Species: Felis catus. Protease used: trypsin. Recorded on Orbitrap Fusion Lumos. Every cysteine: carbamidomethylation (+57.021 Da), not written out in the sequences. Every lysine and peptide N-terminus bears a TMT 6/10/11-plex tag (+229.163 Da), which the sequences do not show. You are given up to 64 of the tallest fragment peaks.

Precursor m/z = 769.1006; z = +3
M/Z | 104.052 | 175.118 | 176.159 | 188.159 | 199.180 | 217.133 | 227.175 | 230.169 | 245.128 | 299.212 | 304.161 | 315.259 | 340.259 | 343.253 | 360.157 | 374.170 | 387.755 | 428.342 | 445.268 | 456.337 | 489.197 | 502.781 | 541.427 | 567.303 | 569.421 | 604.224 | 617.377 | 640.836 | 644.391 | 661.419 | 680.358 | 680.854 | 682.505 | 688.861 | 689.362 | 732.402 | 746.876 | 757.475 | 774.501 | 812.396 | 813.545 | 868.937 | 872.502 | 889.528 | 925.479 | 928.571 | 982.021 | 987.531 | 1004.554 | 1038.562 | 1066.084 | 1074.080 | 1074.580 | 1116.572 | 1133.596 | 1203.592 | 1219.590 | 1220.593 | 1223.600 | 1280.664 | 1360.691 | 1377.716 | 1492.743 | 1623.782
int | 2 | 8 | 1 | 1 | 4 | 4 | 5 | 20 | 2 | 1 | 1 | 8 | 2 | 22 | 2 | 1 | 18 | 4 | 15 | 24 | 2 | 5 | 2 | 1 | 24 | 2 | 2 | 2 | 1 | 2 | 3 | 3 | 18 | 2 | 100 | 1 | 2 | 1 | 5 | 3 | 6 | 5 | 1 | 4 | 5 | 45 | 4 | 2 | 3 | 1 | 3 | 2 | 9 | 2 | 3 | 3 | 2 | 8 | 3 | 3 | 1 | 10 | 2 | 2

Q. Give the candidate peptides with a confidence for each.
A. LIILMDPFEDDLKER
ID confidence: 99%
Competing matches: none found

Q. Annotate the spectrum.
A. y9 2+ = 689.362, b6 = 928.571, b3 = 569.421, b2 = 456.337, b1 = 343.253, whole tag = 230.169, y4 2+ = 387.755, b4 = 682.505, y5 2+ = 445.268, y9 = 1377.716, y1 = 175.118, a1 = 315.259, b5 = 813.545, y6 2+ = 502.781, y4 = 774.501, y13 2+ = 925.479, int(II) = 227.175, y12 2+ = 868.937, y5 = 889.528, y14 2+ = 982.021, a2 = 428.342, int(PF-CO) = 217.133, int(II-CO) = 199.180, y7 = 1133.596, y9-NH3 2+ = 680.854, y6 = 1004.554, y11 2+ = 812.396, y9-H2O 2+ = 680.358, b14 2+ = 1066.084, y8 = 1280.664, int(PF) = 245.128, y10 2+ = 746.876, a3 = 541.427, int(LMD) = 360.157, int(DPFE) = 489.197, y10 = 1492.743, y8 2+ = 640.836, y7-NH3 = 1116.572, int(PFEDD) = 604.224, int(IIL) = 340.259, y11 = 1623.782, immonium M = 104.052, y6-NH3 = 987.531, y3 = 661.419, y3-NH3 = 644.391, y5-NH3 = 872.502, y2 = 304.161, y7 2+ = 567.303, y9-NH3 = 1360.691, int(PFE) = 374.170, y4-NH3 = 757.475

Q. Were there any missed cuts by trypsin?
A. 1; cleavage was missed after K13.

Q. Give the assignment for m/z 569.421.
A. The ion at m/z 569.421 is b3, corresponding to the first 3 residues (LII), charge 1+.

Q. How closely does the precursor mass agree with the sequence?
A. Calc. m/z 769.1008, error -0.2 ppm.

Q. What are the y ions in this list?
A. y1, y2, y3, y4, y5, y6, y7, y8, y9, y10, y11, y12, y13 and y14.